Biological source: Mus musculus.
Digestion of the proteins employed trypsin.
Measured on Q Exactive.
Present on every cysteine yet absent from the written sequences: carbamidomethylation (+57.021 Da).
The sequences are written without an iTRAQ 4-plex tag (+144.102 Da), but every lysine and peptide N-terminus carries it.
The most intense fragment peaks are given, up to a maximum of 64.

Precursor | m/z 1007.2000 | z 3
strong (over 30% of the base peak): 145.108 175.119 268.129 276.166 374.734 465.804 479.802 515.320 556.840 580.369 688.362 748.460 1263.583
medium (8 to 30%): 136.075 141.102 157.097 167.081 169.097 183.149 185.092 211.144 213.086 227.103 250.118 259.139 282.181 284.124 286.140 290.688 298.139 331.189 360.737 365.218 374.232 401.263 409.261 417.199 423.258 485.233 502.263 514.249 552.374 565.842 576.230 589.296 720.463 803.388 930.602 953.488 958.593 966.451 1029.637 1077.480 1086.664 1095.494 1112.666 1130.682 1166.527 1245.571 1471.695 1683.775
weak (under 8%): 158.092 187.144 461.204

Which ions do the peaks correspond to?
175.119: y1 +R
276.166: y2 +T
502.263: y4 +PE
589.296: y5 +S
688.362: y6 +V
803.388: y7 +D
966.451: y8 +Y
1095.494: y9 +E
1166.527: y10 +A
1263.583: y11 +P
580.369: b2 +YK
290.688: b2++
748.460: b4 +PA
374.734: b4++
423.258: b5++ +P
958.593: b6 +L
479.802: b6++
1029.637: b7 +A
515.320: b7++
1130.682: b8 +T
565.842: b8++
158.092: y1-NH3
259.139: y2-NH3
485.233: y4-NH3
1077.480: y9-H2O
1245.571: y11-H2O
1112.666: b8-H2O
556.840: b8-H2O++
552.374: a2
720.463: a4
930.602: a6
141.102: internal PA-CO
157.097: internal PS-CO
167.081: internal PS-H2O
169.097: internal PA
183.149: internal PL-CO
185.092: internal PS
211.144: internal PL
213.086: internal DP
227.103: internal PE
268.129: internal PST-H2O
282.181: internal APL
284.124: internal DPA
286.140: internal PST
298.139: internal PAE
417.199: internal STLD
461.204: internal PAEY
514.249: internal PSTLD
576.230: internal PAEYD
136.075: imm Y
145.108: cleaved tag

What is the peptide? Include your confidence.
YKPAPLATLPSTLDPAEYDVSPETR [0.99]

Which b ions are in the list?
b2, b4, b5, b6, b7 and b8.

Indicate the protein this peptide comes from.
NADH dehydrogenase [ubiquinone] 1 beta subcomplex subunit 4 (Ndufb4, Q9CQC7), residues 6 to 30.